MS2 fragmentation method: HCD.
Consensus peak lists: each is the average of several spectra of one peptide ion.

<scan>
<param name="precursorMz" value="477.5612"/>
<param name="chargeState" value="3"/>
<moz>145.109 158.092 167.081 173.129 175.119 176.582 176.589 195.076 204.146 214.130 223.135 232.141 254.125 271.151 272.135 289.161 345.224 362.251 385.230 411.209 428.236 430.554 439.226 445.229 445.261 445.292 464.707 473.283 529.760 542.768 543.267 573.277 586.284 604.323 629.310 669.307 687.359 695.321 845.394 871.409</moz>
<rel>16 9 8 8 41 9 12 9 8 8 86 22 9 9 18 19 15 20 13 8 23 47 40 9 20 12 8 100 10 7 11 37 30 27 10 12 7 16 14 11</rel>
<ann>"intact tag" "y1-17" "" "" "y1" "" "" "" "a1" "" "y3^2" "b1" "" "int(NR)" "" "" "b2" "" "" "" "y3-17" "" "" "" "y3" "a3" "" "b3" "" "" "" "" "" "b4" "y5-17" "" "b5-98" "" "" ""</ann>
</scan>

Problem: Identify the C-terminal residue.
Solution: R, that is, arginine.

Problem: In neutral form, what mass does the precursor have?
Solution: Neutral mass = 3 × (m/z − 1.00728) = 1429.662 Da.

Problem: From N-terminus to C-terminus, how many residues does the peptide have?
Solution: The peptide has 10 residues.

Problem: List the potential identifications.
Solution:
1) [iTRAQ4plex]-SIQMT[Phospho]SNNRR (85%)
2) [iTRAQ4plex]-SIQMTS[Phospho]NNRR (15%)
The peaks do not settle the modification site.

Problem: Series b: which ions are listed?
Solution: b1, b2, b3 and b4.